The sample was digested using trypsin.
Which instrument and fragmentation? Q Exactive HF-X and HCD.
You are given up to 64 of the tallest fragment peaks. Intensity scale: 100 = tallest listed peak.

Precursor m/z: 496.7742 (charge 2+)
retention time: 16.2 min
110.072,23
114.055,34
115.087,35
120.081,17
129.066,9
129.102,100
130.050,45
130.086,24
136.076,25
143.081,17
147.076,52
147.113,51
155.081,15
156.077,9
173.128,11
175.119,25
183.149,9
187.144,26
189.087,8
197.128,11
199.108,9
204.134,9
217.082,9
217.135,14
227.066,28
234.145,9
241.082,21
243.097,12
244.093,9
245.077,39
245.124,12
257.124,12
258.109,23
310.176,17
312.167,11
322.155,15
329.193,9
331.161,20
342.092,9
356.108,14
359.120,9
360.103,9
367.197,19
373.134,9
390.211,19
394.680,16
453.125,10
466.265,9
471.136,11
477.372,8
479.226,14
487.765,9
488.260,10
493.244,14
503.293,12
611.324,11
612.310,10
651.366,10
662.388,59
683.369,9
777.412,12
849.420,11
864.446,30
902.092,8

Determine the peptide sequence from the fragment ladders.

The precursor sits at m/z 496.7742 with charge 2+, so the neutral mass is 991.534 Da.

Take water plus a proton (19.018) as the start and read the y series from the C-terminus:
y1 147.113: +128.095 = K
y2 310.176: +163.063 = Y
y3 367.197: +57.021 = G
y4 466.265: +99.068 = V
y6 662.388: +196.123 = possibly P + V (order not shown)
y7 777.412: +115.024 = D
y8 864.446: +87.034 = S
From: last y ion; to: whole peptide (MH+); difference: 128.10 = K

Series: b; read from: N-terminus; start: a proton (1.007):
b(n) 331.161: +330.154 = a gap that this step does not resolve
b(n) 683.369: +352.208 = a gap that this step does not resolve
How far from the last b ion to MH+ minus water? 291.16 = possibly K + Y (order not shown)

From these steps alone: KSD(196.123 Da)VGYK.

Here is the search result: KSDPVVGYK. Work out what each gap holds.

196.123: PV, 196.121 by calculation
Peptide mass: 991.534 Da (calculated).

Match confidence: firm
Matched peaks: 129.102 [y1-H2O], 130.086 [y1-NH3], 136.076 [imm(Y)], 147.113 [y1], 199.108 [b2-NH3], 310.176 [y2], 331.161 [b3], 367.197 [y3], 466.265 [y4], 487.765 [p-H2O²⁺], 488.260 [p-NH3²⁺], 662.388 [y6], 683.369 [b7], 777.412 [y7], 864.446 [y8]